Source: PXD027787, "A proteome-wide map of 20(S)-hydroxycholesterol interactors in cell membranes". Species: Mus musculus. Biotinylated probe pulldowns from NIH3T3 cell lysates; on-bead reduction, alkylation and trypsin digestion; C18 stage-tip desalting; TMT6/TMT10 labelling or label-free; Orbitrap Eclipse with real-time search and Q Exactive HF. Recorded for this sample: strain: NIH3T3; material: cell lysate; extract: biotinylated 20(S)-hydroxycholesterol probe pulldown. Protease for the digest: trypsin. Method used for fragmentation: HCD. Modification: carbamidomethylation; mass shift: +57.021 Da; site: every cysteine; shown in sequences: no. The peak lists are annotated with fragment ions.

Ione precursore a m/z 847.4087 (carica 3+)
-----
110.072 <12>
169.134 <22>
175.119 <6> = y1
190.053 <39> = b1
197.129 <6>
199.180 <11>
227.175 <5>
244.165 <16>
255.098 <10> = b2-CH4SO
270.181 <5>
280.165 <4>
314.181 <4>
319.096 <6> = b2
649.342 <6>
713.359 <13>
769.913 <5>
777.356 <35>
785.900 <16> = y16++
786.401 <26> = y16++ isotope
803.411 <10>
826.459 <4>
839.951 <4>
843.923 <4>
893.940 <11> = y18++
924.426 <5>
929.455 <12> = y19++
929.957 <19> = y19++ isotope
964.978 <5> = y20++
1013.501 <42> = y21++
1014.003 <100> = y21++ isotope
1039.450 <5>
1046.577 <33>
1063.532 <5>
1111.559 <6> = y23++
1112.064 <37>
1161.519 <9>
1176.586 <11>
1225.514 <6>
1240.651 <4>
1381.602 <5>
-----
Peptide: (ac)-M(ox)EPVPAATDGGERPATPSGLSASQR
Estimated probability: 90%
Molecular formula: C104H170N32O40S
Calculated monoisotopic mass: 2539.1973 Da
Backbone bonds with an ion: 8 of 24
Source protein: Guided entry of tail-anchored proteins factor CAMLG (Camlg, P49070)
Residues: 1-25
Neutral mass: 2539.204 Da
Order not fixed by the main ion series: P3-V4, T8-D9, G10-Q24